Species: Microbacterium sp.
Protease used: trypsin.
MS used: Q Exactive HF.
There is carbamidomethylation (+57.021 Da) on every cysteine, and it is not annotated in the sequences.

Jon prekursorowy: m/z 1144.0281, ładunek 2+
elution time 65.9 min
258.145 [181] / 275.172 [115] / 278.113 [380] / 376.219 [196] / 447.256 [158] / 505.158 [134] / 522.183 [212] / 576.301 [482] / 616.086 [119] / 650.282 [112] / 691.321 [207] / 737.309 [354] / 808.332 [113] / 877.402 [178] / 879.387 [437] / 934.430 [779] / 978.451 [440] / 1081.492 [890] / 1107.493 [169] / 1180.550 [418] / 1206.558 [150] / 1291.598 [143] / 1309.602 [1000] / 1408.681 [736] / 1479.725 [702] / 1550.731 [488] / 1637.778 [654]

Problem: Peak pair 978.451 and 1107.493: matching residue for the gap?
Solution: The step is 129.042; glutamate (E) has residue mass 129.043 and matches it.

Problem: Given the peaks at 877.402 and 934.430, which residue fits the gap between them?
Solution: Gap 57.028: glycine (G), residue mass 57.021.

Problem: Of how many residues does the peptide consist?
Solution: The peptide has 20 residues.

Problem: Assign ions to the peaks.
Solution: 275.172 is y2 +QK | 376.219 is y3 +T | 447.256 is y4 +A | 576.301 is y5 +E | 691.321 is y6 +D | 877.402 is y7 +W | 934.430 is y8 +G | 1081.492 is y9 +F | 1180.550 is y10 +V | 1309.602 is y11 +E | 1408.681 is y12 +V | 1479.725 is y13 +A | 1550.731 is y14 +A | 1637.778 is y15 +S | 278.113 is b2 +YN | 522.183 is b4 +ED | 650.282 is b5 +K | 737.309 is b6 +S | 808.332 is b7 +A | 879.387 is b8 +A | 978.451 is b9 +V | 1107.493 is b10 +E | 1206.558 is b11 +V | 258.145 is y2-NH3 | 1291.598 is y11-H2O | 505.158 is b4-NH3

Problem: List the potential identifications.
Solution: YNEDKSAAVEVFGWDEATQK (firm, 99%)